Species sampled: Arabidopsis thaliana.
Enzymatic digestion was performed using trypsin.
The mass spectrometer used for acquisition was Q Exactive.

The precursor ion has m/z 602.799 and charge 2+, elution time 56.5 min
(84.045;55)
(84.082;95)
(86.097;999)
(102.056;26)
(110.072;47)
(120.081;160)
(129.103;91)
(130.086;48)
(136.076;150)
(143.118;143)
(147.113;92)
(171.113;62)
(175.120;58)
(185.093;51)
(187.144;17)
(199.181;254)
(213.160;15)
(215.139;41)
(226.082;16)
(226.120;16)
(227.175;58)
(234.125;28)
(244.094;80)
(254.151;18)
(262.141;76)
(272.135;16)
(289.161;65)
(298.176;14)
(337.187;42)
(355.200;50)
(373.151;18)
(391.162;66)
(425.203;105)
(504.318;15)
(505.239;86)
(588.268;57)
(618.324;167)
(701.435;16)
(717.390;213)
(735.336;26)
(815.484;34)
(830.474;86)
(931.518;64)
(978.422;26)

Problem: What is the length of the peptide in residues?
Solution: Its length is 9 residues.

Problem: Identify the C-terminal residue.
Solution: K (lysine).

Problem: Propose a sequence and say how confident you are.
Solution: {"LLENFYYDK": "very strong"}

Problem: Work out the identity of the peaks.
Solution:
m/z 86.097: immonium L/I
m/z 199.181: a2
m/z 120.081: immonium F
m/z 136.076: immonium Y
m/z 425.203: y3
m/z 84.082: immonium K-NH3
m/z 147.113: y1
m/z 129.103: y1-H2O
m/z 244.094: int(EN)
m/z 262.141: y2
m/z 391.162: int(ENF)
m/z 227.175: b2
m/z 588.268: y4
m/z 84.045: immonium E-H2O
m/z 130.086: y1-NH3
m/z 102.056: immonium E
m/z 978.422: y7
m/z 735.336: y5
m/z 373.151: int(ENF-H2O)
m/z 226.082: int(EN-H2O)
Further peaks fit a co-eluting peptide: GLTTLVLSENR, charge 2, m/z 601.84; its peaks: b2 171.113, y1 175.120, y2 289.161, y4 505.239, y5 618.324, y6 717.390, y7 830.474, y8 931.518